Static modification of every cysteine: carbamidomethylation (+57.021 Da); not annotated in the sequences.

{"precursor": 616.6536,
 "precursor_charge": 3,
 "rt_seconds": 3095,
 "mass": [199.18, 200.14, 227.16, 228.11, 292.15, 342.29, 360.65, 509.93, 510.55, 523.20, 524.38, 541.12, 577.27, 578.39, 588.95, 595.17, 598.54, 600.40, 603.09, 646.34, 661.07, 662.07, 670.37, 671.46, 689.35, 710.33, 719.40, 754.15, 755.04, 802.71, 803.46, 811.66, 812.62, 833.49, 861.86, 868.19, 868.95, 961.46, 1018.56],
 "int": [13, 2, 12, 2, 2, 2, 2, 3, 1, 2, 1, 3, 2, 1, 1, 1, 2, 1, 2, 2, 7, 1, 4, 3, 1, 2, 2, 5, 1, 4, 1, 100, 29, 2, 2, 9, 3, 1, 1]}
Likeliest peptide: IIDSVMIELDGTDNKGK
Match probability: 0.99
Modifications: none | Formula: C78H134N20O29S | Calculated monoisotopic mass: 1846.9346 Da | Bonds covered: 4 of 16 | Neutral mass: 1846.939 Da
Annotation: y15^2 at 811.66, a2 at 199.18, b2 at 227.16, y16^2 at 868.19, y12^2 at 661.07, y14^2 at 754.15, b3 at 342.29

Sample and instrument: This one is from Cutibacterium granulosum DSM 20700. The sample was digested using trypsin. Setup: Orbitrap Fusion Lumos, CID. Low-resolution MS/MS; allow 0.5 m/z on fragment masses.